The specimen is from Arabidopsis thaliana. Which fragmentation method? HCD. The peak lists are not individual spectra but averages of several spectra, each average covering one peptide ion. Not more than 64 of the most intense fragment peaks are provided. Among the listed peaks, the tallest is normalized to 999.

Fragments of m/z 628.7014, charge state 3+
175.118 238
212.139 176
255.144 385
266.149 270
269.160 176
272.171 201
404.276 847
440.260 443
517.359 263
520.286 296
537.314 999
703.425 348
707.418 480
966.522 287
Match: [iTRAQ8plex]-VLGEFDLVGIPPAPR (confidence 99%)
PTMs: an iTRAQ 8-plex tag on the N-terminus | Theoretical neutral mass: 1883.0823 Da | Intensity explained: 91% | Bonds covered: 8 of 14 | Species: Arabidopsis thaliana | Order not shown by the fragments: G3-E4, F5-V8, G9-I10, P12-A13
Fragment ions: 175.118 is y1, 255.144 is y2-NH3, 266.149 is int PPA, 269.160 is y5(2+), 272.171 is y2, 404.276 is b1, 440.260 is y4, 517.359 is b2, 520.286 is y5-NH3, 537.314 is y5, 703.425 is b4, 707.418 is y7